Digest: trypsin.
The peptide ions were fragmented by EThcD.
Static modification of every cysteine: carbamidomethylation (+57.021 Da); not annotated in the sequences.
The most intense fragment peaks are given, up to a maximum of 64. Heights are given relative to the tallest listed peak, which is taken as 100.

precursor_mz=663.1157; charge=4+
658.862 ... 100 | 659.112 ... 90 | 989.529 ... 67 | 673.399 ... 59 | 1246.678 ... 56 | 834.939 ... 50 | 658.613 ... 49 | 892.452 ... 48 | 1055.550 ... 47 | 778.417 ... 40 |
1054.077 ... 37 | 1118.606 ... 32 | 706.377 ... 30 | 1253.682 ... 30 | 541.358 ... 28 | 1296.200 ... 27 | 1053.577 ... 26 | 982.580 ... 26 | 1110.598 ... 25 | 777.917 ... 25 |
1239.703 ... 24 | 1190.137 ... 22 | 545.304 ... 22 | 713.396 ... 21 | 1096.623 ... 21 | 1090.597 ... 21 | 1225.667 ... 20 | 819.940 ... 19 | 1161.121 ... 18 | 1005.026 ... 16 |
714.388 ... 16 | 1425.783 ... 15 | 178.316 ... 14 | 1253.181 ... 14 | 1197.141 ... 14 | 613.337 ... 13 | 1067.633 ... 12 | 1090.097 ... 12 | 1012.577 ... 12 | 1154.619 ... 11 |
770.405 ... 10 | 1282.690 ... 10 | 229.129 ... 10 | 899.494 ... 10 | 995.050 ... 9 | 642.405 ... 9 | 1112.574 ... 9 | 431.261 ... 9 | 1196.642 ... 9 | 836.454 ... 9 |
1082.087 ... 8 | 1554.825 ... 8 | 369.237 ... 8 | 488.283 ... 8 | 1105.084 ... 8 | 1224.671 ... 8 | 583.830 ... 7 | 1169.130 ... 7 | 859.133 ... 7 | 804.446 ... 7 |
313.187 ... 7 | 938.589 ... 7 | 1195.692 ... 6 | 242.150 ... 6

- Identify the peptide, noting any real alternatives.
  QLATGGKEPLVQWENDKPTVVALR (prob. 0.99)

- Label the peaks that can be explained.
  b2: 242.150
b3: 313.187
y7-H2O++: 369.237
c4: 431.261
c5: 488.283
z5: 541.358
c6: 545.304
z11++: 613.337
z6: 642.405
precursor-H2O++++: 658.613
precursor-NH3++++: 658.862
precursor-NH3++++ M+1: 659.112
c7: 673.399
z12++: 706.377
c13++: 713.396
y12++: 714.388
z13++: 770.405
c14++: 777.917
y13++: 778.417
z14++: 819.940
c15++: 834.939
c16++: 892.452
c9: 899.494
z9: 982.580
z17++: 989.529
c18++: 1005.026
c10: 1012.577
z18++: 1053.577
z18++ M+1: 1054.077
c19++: 1055.550
z19++: 1082.087
y19++: 1090.097
y19++ M+1: 1090.597
z10: 1096.623
c20++: 1105.084
z20++: 1110.598
y20++: 1118.606
c21++: 1154.619
z21++: 1161.121
y21++: 1169.130
c22++: 1190.137
z22++: 1196.642
z22++ M+1: 1197.141
z11: 1225.667
c12: 1239.703
c23++: 1246.678
z23++: 1253.181
z23++ M+1: 1253.682
c13: 1425.783
c14: 1554.825

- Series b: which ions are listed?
  b2 and b3.

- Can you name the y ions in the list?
  y12, y13, y19, y20 and y21.